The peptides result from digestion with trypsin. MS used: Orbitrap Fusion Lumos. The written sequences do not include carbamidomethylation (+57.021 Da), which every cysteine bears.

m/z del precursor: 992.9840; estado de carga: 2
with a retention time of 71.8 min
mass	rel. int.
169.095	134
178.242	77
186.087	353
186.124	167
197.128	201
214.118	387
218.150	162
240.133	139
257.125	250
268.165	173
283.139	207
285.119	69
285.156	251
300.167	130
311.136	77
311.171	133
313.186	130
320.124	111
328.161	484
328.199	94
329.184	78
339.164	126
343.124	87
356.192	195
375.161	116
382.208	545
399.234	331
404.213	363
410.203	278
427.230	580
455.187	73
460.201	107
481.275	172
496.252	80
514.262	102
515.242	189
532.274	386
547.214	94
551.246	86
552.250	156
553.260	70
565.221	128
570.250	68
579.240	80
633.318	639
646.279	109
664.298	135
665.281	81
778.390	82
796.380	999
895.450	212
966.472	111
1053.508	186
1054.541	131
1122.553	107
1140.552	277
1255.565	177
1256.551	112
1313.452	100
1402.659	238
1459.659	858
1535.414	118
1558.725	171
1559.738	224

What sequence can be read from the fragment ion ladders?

The precursor appears at m/z 992.9840 with charge 2+; its neutral mass is 1983.953 Da.

The y series is read from the C-terminus and starts from water plus a proton (19.018):
y2 218.150: +199.132 = possibly A + K
y 404.213: +186.063 = possibly W, or A + D, or E + G
y 532.274: +128.061 = Q
y 633.318: +101.044 = T
y 796.380: +163.062 = Y
y 895.450: +99.070 = V
y 966.472: +71.022 = A
y 1053.508: +87.036 = S
y 1140.552: +87.044 = S
y 1255.565: +115.013 = D
y 1459.659: +204.094 = possibly F + G
y 1558.725: +99.066 = V
Step from the last y ion to MH+: 426.24 = an unresolved gap

Reading the b ions from the N-terminus, with a proton (1.007) as the start:
b 214.118: +213.111 = possibly G + R, or N + V
b 328.161: +114.043 = N
b 427.230: +99.069 = V

What the steps support is <gap 213.111>NVV<gap 204.094>DSSAVYTQ<gap 186.063><gap 199.132>; they leave the rest open.

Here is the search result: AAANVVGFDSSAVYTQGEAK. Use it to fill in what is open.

- AAA: calculated 213.111, observed 213.111
- GF: calculated 204.090, observed 204.094
- GE: calculated 186.064, observed 186.063
- AK: calculated 199.132, observed 199.132
Total: 1983.954 Da calculated, 1983.953 Da from the precursor.

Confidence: confident, 99%
Ions assigned: {"y7+": 796.380, "y14+": 1459.659, "y6+": 633.318, "b5+": 427.230, "b4+": 328.161, "b3+": 214.118, "y5+": 532.274, "y4+": 404.213, "int(AN)": 186.087, "a5+": 399.234, "b5-NH3+": 410.203, "y11+": 1140.552, "int(ANV)": 285.156, "int(AAN)": 257.125, "y13+": 1402.659, "y15+ isotope": 1559.738, "y8+": 895.450, "int(AANV)": 356.192, "y5-NH3+": 515.242, "y10+": 1053.508, "y12+": 1255.565, "y15+": 1558.725, "a3+": 186.124, "y2+": 218.150, "a4+": 300.167, "int(NVV)": 313.186, "int(GFD)": 320.124, "y9+": 966.472, "y11-H2O+": 1122.553, "y5-H2O+": 514.262, "y3-H2O+": 329.184, "b4-NH3+": 311.136}